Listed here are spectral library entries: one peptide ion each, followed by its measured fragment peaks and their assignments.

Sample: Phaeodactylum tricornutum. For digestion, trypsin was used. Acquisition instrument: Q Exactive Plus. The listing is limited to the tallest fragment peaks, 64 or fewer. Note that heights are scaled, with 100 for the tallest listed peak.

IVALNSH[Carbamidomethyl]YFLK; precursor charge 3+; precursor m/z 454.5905
```text
101.071;9
102.055;9
110.071;25 [Imm-H]
120.080;100 [Imm-F]
129.102;63 [y1-H2O]
130.065;12
130.086;46 [y1-NH3]
136.075;38 [Imm-Y]
141.101;11
143.117;27 [internal VA-CO]
147.112;57 [y1]
157.133;72 [internal AL-CO]
158.092;7
159.076;9
159.091;12
167.092;15
169.096;8
171.112;24 [internal VA]
173.128;16
175.086;14
175.118;43
183.112;8
183.148;8
185.128;25 [internal AL]
185.164;100 [a2]
187.107;10
199.180;10
201.122;15
204.133;17 [y3++]
211.143;8
213.158;27 [b2]
217.096;7
228.133;8 [internal LN]
228.170;8
234.123;9
242.148;7
260.195;12 [y2]
341.216;17
363.229;17
436.247;7
480.255;8
481.255;8
483.245;12 [y7++]
492.789;42
539.780;11 [y8++]
550.304;10
552.288;7
559.224;7 [internal NSH[Carbamidomethyl]Y]
570.323;8 [y4]
573.328;9
575.299;10 [y9++]
594.338;9
627.336;9
628.398;9
707.423;8
715.383;15
725.453;11
743.341;9
764.402;11 [y5]
794.451;14
819.372;8
851.438;10 [y6]
890.409;8
965.474;14 [y7]
```
Estimated confidence: 90%

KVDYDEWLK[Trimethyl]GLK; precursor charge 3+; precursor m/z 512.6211
```text
110.071;5
120.080;14
129.102;100 [y1-H2O]
130.065;6
130.086;26 [y1-NH3]
136.075;60 [Imm-Y]
143.117;4
147.112;27 [y1]
159.091;28 [Imm-W]
169.096;4
173.128;10
175.118;6
177.102;6
183.148;21
187.107;7 [internal VD-CO]
210.159;4 [b2-H2O]
211.143;5 [b2-NH3]
215.101;9 [internal VD]
228.169;4 [b2]
245.076;6 [internal DE]
251.101;32 [internal DY-CO]
260.195;3 [y2]
262.150;4
270.106;10
279.096;15 [internal DY]
290.185;3
317.217;8 [y3]
326.169;5 [b3-NH3]
341.181;4
343.196;4 [b3]
393.764;8 [y6++]
394.123;10 [internal DYD]
399.208;7
426.342;4
428.285;4
449.280;11 [y7-H2O++]
458.285;12 [y7++]
487.358;11 [y4]
506.943;8 [parent-NH3+++]
515.798;12 [y8++]
523.164;5 [internal DYDE]
597.329;22 [y9++]
600.442;28 [y5]
604.260;4 [b5-NH3]
612.419;4
621.285;5 [b5]
646.333;3 [y10-NH3++]
654.842;37 [y10++]
675.353;9
681.371;5
695.373;4 [b11++]
704.376;27 [y11++]
769.461;3
786.519;24 [y6]
822.421;9
856.490;3
897.550;3 [y7-H2O]
915.561;12 [y7]
1030.588;16 [y8]
1049.490;5 [b8]
1134.579;7
1162.575;5
1193.651;4 [y9]
1233.650;4
```
Estimated confidence: 90%

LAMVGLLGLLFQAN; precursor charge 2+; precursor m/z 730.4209
```text
101.071;11 [Imm-Q]
104.053;13 [Imm-M]
120.081;100 [Imm-F]
120.090;3
129.102;5
133.061;51 [y1]
136.076;7
147.112;5
157.133;5 [a2]
159.092;5
165.102;11
171.113;5 [internal GL]
175.119;5
185.128;21 [b2]
187.071;20 [y2-NH3]
200.103;7 [internal QA]
201.122;5
204.098;20 [y2]
211.144;7
215.139;5
216.098;5
223.108;19
227.176;5 [internal LL]
233.166;6 [internal LF-CO]
242.149;6
259.108;3
261.159;6 [internal LF]
271.148;10
276.135;30 [internal FQ]
284.196;20 [internal GLL]
308.197;5
314.146;12 [y3-H2O]
315.129;6 [y3-NH3]
316.169;15 [b3]
332.157;8 [y3]
341.217;7 [internal GLLG]
347.173;10 [internal FQA]
355.234;8
370.176;8
387.242;6
389.216;6 [internal LFQ]
396.224;7
426.308;5
431.263;5 [internal GLLF]
432.259;3
454.302;14
472.260;10 [b5]
486.273;7
496.237;7
540.322;7
545.344;4
557.346;6 [a6]
567.391;5
585.343;13 [b6]
599.359;3
623.351;6
736.432;6
747.404;3
748.396;5
754.382;5
755.447;13 [b8]
791.438;6
868.537;10 [b9]
885.551;4
```
Estimated confidence: 99%